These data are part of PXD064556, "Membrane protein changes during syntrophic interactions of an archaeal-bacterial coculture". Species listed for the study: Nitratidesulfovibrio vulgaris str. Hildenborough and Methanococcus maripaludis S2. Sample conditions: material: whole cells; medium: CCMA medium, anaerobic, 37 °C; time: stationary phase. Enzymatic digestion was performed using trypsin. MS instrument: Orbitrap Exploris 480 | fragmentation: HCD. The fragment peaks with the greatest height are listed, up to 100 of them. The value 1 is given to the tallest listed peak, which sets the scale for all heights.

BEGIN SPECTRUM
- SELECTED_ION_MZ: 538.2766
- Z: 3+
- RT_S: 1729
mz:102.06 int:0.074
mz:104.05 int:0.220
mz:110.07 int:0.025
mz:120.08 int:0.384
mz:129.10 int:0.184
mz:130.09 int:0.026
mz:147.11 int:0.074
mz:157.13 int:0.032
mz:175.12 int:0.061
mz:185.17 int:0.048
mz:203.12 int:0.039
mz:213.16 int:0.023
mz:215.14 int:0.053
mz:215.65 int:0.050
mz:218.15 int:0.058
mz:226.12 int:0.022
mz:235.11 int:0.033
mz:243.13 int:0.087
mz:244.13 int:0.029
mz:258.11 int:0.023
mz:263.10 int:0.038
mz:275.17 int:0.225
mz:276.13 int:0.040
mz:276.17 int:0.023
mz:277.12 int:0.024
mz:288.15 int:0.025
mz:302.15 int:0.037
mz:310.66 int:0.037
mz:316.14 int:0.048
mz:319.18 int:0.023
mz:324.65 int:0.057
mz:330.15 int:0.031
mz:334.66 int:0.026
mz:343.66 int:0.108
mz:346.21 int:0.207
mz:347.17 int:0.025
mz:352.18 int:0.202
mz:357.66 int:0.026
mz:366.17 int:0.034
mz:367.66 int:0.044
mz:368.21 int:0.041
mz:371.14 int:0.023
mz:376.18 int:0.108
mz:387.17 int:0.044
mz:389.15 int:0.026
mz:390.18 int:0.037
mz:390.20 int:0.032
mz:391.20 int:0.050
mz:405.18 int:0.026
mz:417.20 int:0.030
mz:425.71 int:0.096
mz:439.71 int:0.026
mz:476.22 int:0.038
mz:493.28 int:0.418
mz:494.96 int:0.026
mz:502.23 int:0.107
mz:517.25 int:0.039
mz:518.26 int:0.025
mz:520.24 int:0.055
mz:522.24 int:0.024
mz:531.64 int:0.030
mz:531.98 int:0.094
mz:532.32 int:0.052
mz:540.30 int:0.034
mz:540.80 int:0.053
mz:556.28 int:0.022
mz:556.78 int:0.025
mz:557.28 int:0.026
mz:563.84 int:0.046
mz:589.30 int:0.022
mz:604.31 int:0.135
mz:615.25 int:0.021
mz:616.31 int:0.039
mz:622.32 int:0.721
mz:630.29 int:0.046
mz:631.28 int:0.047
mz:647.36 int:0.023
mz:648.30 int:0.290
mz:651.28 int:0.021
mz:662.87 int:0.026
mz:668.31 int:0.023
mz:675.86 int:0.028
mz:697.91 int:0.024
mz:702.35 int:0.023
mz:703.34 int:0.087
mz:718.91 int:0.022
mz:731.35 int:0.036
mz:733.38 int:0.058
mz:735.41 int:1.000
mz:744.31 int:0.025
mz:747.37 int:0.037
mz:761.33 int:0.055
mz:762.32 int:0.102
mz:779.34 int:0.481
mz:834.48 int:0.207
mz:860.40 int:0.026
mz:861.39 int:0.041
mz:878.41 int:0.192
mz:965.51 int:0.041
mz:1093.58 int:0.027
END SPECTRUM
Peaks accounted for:
147.11: y1
218.15: y2
275.17: y3
346.21: y4
493.28: y5
622.32: y6
735.41: y7
368.21: y7++
834.48: y8
965.51: y9
1093.58: y10
675.86: y12++
733.38: y13++
263.10: b2
391.20: b3
520.24: b4
648.30: b5
324.65: b5++
779.34: b6
390.18: b6++
878.41: b7
439.71: b7++
129.10: y1-H2O
130.09: y1-NH3
604.31: y6-H2O
502.23: b4-H2O
630.29: b5-H2O
631.28: b5-NH3
316.14: b5-NH3++
761.33: b6-H2O
762.32: b6-NH3
860.40: b7-H2O
235.11: a2
185.17: internal-VI-CO
213.16: internal-VI
215.14: internal-IE-CO
243.13: internal-IE
244.13: internal-DK
258.11: internal-EQ
276.13: internal-FAG
277.12: internal-EF
371.14: internal-EQM-H2O
389.15: internal-EQM
405.18: internal-EFAG
517.25: internal-KEQM
102.06: immonium E
104.05: immonium M
120.08: immonium F
Possible sequences:
1. FDKEQMVIEFAGAK: almost certain, 99%
Molecular formula: C73H113N17O22S
Theoretical neutral mass: 1611.7967 Da
Share of listed intensity explained: 74%
Bond coverage: 13 of 13
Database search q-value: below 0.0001
Protein match: Tetrahydromethanopterin S-methyltransferase subunit H (mtrH, Q6LWY7)
Location: 4-17
Precursor neutral mass: 1611.808 Da
Stretches of unproven order: none